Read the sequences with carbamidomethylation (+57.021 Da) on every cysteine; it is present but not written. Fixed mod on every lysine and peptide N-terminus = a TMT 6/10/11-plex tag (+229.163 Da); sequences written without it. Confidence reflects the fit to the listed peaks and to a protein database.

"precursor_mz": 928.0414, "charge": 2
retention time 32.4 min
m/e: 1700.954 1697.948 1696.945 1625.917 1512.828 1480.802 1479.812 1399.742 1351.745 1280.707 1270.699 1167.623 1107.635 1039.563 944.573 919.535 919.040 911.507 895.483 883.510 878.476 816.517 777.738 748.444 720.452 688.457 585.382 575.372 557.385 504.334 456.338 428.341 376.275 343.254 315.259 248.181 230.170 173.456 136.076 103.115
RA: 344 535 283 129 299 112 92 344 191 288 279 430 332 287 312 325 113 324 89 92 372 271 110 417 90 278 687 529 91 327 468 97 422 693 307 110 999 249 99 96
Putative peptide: LIEYYQQLAQK (confidence 99%)
Modified residues: only the fixed ones
Theoretical neutral mass: 1854.0657 Da
Explained intensity: 80%
Backbone bonds with an ion: 10 of 10
Protein's organism: Homo sapiens
Precursor neutral mass: 1854.068 Da
Order not fixed by the main ion series: none
What each peak is:
ion	m/z
y1+	376.275
y2+	504.334
y3+	575.372
y4+	688.457
y5+	816.517
y6+	944.573
y7+	1107.635
y8+	1270.699
y9+	1399.742
y10+	1512.828
b1+	343.254
b2+	456.338
b3+	585.382
b4+	748.444
b5+	911.507
b6+	1039.563
b7+	1167.623
b8+	1280.707
b9+	1351.745
b10+	1479.812
a1+	315.259
a2+	428.341
a3+	557.385
a4+	720.452
a5+	883.510
parent-H2O++	919.040
parent-NH3++	919.535
imm. Y	136.076
tag ion	230.170

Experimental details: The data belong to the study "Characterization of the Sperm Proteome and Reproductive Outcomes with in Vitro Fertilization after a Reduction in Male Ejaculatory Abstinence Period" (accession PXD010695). The sample was obtained from Homo sapiens. Experimental condition: material: sperm from semen; clinical group: normal. The digest was prepared with trypsin. How were the spectra acquired? On Orbitrap Fusion, using HCD.